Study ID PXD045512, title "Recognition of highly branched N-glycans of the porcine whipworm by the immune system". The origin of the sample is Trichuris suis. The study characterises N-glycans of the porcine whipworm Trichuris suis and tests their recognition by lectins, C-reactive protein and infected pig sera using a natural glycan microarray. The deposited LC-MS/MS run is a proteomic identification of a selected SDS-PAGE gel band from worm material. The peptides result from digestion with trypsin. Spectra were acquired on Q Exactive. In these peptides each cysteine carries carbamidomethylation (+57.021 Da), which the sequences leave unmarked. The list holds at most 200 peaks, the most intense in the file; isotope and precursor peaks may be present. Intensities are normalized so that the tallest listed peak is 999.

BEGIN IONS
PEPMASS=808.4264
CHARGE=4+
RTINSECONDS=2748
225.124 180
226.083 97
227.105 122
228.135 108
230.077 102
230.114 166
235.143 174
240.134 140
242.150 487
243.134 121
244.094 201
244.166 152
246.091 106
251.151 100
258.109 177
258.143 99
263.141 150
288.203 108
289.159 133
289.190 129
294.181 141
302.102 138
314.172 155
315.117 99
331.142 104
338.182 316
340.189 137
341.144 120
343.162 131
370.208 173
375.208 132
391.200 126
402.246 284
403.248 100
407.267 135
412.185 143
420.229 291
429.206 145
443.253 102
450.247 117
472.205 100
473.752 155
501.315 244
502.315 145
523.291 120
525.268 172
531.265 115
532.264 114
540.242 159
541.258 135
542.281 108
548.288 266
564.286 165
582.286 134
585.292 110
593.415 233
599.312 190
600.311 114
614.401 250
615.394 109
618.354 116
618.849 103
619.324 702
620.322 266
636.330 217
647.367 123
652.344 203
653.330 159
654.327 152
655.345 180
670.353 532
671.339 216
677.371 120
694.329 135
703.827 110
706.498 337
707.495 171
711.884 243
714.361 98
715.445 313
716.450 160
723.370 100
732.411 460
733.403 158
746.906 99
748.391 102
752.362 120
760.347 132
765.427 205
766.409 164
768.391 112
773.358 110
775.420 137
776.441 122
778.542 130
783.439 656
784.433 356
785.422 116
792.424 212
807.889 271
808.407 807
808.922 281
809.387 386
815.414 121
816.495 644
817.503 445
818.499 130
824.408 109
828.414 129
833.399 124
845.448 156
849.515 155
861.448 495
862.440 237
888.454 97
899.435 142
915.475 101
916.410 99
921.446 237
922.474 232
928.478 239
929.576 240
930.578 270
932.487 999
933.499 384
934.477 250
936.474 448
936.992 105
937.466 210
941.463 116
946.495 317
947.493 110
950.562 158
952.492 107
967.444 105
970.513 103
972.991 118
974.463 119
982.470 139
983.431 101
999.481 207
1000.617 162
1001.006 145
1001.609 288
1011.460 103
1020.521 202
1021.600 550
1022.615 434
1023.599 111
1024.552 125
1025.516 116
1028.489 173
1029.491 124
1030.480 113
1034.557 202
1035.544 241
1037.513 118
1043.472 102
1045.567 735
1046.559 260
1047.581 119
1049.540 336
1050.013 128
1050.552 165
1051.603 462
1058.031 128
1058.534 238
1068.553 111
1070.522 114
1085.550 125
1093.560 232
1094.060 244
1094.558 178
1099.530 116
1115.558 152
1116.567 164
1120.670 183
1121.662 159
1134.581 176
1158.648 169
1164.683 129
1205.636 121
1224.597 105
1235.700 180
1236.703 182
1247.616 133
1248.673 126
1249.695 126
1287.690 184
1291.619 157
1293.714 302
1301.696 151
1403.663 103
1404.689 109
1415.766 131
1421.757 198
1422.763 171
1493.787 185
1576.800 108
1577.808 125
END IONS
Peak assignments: y3 289.190 | y4 420.229 | y5 548.288 | y6 619.324 | y7 732.411 | y8 861.448 | y9 932.487 | y10²⁺ 523.291 | y11 1158.648 | y12 1287.690 | y13 1415.766 | y18²⁺ 1001.006 | y19²⁺ 1058.031 | b2 242.150 | b3 370.208 | b6 599.312 | b7 670.353 | b8 783.439 | b9 946.495 | b10 1045.567 | b20²⁺ 1093.560 | y5-NH3 531.265 | y9-NH3 915.475 | y19-NH3²⁺ 1049.540 | y21-NH3²⁺ 1134.581 | b2-NH3 225.124 | b6-NH3 582.286 | b7-H2O 652.344 | b7-NH3 653.330 | b8-H2O 765.427 | b8-NH3 766.409 | b9-H2O 928.478 | b19-NH3²⁺ 1028.489 | int GTA 230.114 | int IAE 314.172 | int AQM 331.142 | int NDL 343.162 | b6 iso1 600.311 | b9 iso1 947.493 | y19²⁺ iso1 1058.534 | b20²⁺ iso1 1094.060 | b20²⁺ iso2 1094.558
Hits:
#1 IQQGTAAIYVANENNDLKEIIAELAQMAAK, high, 99%
Modifications: none | Calculated mass: 3229.6653 Da | Backbone bonds with an ion: 20 of 29 | Measured neutral mass: 3229.676 Da